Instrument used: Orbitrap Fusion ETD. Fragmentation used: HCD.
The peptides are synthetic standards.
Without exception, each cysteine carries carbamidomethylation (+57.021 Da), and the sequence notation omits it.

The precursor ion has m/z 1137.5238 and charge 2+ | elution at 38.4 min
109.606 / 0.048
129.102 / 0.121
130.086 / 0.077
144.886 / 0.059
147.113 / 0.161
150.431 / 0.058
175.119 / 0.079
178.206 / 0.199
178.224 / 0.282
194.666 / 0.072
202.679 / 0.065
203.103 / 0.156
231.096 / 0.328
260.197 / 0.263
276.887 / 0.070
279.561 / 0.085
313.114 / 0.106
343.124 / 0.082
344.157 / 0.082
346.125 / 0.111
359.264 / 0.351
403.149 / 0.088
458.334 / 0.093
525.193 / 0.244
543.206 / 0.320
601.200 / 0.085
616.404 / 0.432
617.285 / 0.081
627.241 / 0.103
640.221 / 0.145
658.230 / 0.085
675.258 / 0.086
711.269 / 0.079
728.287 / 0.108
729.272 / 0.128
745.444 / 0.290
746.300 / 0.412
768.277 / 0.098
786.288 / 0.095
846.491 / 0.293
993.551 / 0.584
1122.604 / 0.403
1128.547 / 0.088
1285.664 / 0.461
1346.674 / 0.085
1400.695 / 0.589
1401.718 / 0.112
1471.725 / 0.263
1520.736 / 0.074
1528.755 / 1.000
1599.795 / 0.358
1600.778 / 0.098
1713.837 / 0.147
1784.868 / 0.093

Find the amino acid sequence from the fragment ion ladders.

Precursor m/z 1137.5238, charge 2+, neutral mass 2273.033 Da.

y ions in order from the C-terminus, measured from water plus a proton (19.018):
y1 147.113: +128.095 = K
y2 260.197: +113.084 = L/I
y3 359.264: +99.067 = V
y4 458.334: +99.070 = V
y6 616.404: +158.070 = a gap that fits A + S, or G + T (order open)
y7 745.444: +129.040 = E
y8 846.491: +101.047 = T
y9 993.551: +147.060 = F
y10 1122.604: +129.053 = E
y11 1285.664: +163.060 = Y
y12 1400.695: +115.031 = D
y13 1471.725: +71.030 = A
y14 1528.755: +57.030 = G
y15 1599.795: +71.040 = A
y16 1713.837: +114.042 = N
y17 1784.868: +71.031 = A
What remains between the final y ion and the whole peptide (MH+)? 489.17 = a stretch of undetermined residues

b ladder, starting at 1.007 for a proton, read from the N-terminus:
b2 231.096: +230.089 = a gap that fits E + T (order open)
b3 346.125: +115.029 = D
b4 403.149: +57.024 = G
b ion 675.258: +272.109 = a stretch of undetermined residues
b ion 746.300: +71.042 = A

Across the two ladders, b 403.149 to the complement of y 1784.868: 87.03 = S

That gives <gap 230.089>DGSANAGADYEFTE<gap 158.070>VVLK; these steps do not settle the rest. Each L may be isoleucine.

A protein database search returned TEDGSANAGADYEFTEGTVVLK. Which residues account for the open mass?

Gap 230.089 -> TE (230.090)
Gap 158.070 -> GT (158.069)
The peptide's calculated mass is 2273.034 Da.

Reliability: 0.99
Fragment matches: 147.113 = y1, 260.197 = y2, 359.264 = y3, 458.334 = y4, 616.404 = y6, 745.444 = y7, 846.491 = y8, 993.551 = y9, 1122.604 = y10, 1285.664 = y11, 1400.695 = y12, 1471.725 = y13, 1528.755 = y14, 1599.795 = y15, 1713.837 = y16, 1784.868 = y17, 231.096 = b2, 346.125 = b3, 403.149 = b4, 675.258 = b7, 746.300 = b8, 129.102 = y1-H2O, 130.086 = y1-NH3, 543.206 = b6-H2O, 658.230 = b7-NH3, 728.287 = b8-H2O, 729.272 = b8-NH3, 786.288 = b9-NH3, 203.103 = a2, 344.157 = internal-SANA, 1401.718 = y12 iso1, 1600.778 = y15 iso1